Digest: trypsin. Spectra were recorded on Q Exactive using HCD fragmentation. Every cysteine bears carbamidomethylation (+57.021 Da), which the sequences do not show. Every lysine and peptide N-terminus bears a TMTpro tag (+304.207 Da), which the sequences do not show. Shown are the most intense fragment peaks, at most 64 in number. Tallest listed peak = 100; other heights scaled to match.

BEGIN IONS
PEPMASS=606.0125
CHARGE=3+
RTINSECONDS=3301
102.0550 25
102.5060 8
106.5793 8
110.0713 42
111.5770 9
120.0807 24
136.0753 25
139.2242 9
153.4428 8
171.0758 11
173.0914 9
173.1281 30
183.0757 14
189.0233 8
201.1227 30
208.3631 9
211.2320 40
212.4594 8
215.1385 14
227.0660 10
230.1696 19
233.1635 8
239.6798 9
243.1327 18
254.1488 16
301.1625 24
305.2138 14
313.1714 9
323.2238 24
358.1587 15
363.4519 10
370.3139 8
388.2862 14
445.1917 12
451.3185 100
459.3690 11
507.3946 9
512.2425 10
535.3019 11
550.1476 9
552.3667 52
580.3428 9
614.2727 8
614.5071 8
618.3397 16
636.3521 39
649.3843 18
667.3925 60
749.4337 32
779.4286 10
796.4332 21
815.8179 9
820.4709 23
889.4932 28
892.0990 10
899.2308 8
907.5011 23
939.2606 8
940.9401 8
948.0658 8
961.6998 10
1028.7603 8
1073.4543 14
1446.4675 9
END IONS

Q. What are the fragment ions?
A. y1 at 451.3185 | y3 at 667.3925 | y2 at 552.3667 | b3 at 636.3521 | b4 at 749.4337 | b6-H2O at 889.4932 | imm. E at 102.0550 | b5 at 820.4709 | b6 at 907.5011 | y4 at 796.4332 | y3-H2O at 649.3843 | b3-H2O at 618.3397 | internal LED at 358.1587 | tag ion at 305.2138 | internal SLED at 445.1917 | b2 at 535.3019

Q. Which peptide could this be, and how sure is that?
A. TETLASLEDTK
Probability: 0.99

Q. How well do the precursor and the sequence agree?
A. m/z (calc) = 606.0114; error = +1.9 ppm.

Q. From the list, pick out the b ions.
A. b2, b3, b4, b5 and b6.